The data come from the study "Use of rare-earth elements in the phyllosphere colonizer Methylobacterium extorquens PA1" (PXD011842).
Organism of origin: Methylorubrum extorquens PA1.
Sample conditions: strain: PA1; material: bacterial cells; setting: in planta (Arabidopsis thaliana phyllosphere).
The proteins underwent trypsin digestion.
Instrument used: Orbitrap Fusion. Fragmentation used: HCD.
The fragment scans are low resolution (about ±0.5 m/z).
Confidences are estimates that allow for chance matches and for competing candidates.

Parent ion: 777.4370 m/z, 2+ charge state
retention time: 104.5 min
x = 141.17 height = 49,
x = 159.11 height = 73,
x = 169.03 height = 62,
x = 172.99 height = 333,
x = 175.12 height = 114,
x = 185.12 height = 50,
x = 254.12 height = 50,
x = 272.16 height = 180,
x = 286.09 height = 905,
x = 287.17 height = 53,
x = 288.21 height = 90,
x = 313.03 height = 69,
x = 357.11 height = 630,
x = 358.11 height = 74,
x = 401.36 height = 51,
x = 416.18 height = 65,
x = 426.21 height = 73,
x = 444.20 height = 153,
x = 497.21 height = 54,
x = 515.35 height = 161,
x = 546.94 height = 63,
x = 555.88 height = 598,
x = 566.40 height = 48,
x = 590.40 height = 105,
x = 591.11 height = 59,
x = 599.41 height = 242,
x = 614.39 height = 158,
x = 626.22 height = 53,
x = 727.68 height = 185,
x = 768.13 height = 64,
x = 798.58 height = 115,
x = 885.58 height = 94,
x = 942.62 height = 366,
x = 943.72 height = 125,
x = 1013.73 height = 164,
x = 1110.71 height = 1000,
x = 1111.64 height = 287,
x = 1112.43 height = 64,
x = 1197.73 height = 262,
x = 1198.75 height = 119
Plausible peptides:
1. [Carbamyl]-ELASPAGSALVNLIR, 0.90
Chemical formula: C67H116N20O22; Cleavages seen: 14 of 14; Neutral mass: 1552.859 Da; Residues the ladder does not order: none
Peak annotations: b_1 at 172.99, y_1 at 175.12, b_2 at 286.09, y_2 at 288.21, b_3 at 357.11, b_3 isotope at 358.11, y_3 at 401.36, a_4 at 416.18, b_4-H2O at 426.21, b_4 at 444.20, y_4 at 515.35, y_11-H2O^2+ at 546.94, y_11^2+ at 555.88, y_12-H2O^2+ at 590.40, y_12^2+ at 599.41, y_5 at 614.39, y_6 at 727.68, y_7 at 798.58, y_8 at 885.58, y_9 at 942.62, y_9 isotope at 943.72, y_10 at 1013.73, y_11 at 1110.71, y_11 isotope at 1111.64, y_12 at 1197.73, y_12 isotope at 1198.75